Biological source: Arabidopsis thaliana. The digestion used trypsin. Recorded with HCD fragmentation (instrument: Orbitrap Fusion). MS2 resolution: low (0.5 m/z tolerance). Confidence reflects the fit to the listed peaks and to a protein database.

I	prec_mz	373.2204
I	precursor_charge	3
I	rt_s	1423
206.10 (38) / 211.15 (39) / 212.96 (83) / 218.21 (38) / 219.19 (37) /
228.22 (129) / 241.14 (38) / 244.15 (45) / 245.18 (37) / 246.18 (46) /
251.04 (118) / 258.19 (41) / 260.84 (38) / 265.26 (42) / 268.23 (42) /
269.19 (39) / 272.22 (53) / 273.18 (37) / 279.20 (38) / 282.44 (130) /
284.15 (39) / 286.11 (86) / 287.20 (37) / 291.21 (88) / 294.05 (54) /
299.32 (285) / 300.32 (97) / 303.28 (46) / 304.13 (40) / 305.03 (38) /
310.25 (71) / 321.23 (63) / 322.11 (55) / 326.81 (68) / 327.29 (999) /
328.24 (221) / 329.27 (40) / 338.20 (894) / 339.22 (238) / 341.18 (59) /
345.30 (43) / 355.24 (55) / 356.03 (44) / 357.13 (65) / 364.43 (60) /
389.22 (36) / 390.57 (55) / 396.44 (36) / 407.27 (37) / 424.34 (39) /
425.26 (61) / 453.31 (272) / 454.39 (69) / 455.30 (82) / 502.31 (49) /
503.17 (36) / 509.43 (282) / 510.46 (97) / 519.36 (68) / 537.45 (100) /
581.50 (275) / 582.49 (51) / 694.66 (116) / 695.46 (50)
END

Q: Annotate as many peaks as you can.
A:
212.96	b4++
228.22	b2+
282.44	y4-H2O++
291.21	y4++
299.32	a3+
327.29	b3+
338.20	y2+
424.34	b4+
453.31	y3+
454.39	y3+ M+1
537.45	b5+
581.50	y4+
582.49	y4+ M+1

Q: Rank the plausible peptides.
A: RAVPLKDYR [0.99]

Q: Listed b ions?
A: b2, b3, b4 and b5.

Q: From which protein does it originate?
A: Elongation factor G, chloroplastic (CPEFG, Q9SI75), residues 89 to 97 (shared; other genes: 3).

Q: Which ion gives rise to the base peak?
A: The peak at m/z 327.29 is assigned to b3+, which represents the first 3 residues (RAV), charge 1+.

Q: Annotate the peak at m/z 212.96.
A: You are looking at b4++ at m/z 212.96, which corresponds to the first 4 residues (RAVP), charge 2+.